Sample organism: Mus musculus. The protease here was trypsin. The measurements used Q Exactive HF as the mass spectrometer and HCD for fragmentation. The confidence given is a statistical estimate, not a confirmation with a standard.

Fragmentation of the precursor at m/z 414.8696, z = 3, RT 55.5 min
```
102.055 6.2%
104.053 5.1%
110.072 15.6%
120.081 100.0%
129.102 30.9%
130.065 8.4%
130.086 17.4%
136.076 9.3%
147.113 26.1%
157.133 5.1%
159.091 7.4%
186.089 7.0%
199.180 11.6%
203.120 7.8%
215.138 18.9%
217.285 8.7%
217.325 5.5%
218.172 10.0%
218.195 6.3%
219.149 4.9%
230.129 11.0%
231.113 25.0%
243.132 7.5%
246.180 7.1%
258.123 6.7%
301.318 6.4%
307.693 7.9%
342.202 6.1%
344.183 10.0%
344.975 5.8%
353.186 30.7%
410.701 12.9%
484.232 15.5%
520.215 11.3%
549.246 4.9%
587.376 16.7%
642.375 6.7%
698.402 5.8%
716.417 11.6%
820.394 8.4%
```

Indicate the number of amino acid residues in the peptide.
Residue count: 9.

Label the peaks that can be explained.
- 147.113: y1 +K
- 353.186: y5^2+
- 820.394: y6 +D
- 410.701: y6^2+
- 484.232: y7^2+ +F
- 129.102: y1-18
- 130.086: y1-17
- 344.183: y5-18^2+
- 258.123: b2-18
- 520.215: b4-18
- 102.055: Imm-E
- 120.081: Imm-F
- 159.091: Imm-W

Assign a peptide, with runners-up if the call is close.
QFFDERWSK
Estimated confidence: 99%

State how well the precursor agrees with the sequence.
Theory gives m/z 414.8683; the error is then +3.3 ppm.

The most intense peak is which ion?
m/z 120.081 represents Imm-F, namely the immonium ion of phenylalanine.